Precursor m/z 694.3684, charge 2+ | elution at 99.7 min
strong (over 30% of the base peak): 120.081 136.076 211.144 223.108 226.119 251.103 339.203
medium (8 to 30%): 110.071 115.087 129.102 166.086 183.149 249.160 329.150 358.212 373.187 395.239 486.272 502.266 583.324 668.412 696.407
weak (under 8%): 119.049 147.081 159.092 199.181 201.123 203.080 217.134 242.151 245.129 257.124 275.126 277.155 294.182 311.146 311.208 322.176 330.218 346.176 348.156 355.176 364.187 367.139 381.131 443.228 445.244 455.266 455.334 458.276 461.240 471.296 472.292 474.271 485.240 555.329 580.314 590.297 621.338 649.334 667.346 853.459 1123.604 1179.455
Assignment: SYIPIFPQLYF - 0.60; SYIPLFPQLYF - 0.35
Neutral mass: 1386.722 Da
Fragment assignments for the first candidate: 120.081 [imm. F], 136.076 [imm. Y], 166.086 [y1], 183.149 [internal-IP-28], 211.144 [internal-IP], 217.134 [internal-FP-28], 223.108 [a2], 226.119 [internal-PQ], 242.151 [internal-QL], 245.129 [internal-FP], 249.160 [internal-YI-28], 251.103 [b2], 277.155 [internal-YI], 329.150 [y2], 339.203 [internal-PQL], 346.176 [b3-18], 358.212 [internal-PIF], 364.187 [b3], 373.187 [internal-FPQ], 443.228 [b4-18], 455.266 [internal-PIFP], 461.240 [b4], 471.296 [internal-IPIF], 486.272 [internal-IFPQ], 502.266 [internal-PQLY], 583.324 [internal-PIFPQ], 667.346 [y5], 696.407 [internal-PIFPQL]

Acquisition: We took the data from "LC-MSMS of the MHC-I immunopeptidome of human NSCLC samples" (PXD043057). The origin of the sample is Homo sapiens. Conditions of this sample: material: lung tumor tissue; clinical group: non-small cell lung carcinoma; extract: MHC class I immunoprecipitation (W6/32), eluted peptides. No digest: the peptides were measured without adding a protease. Recorded on orbitrap.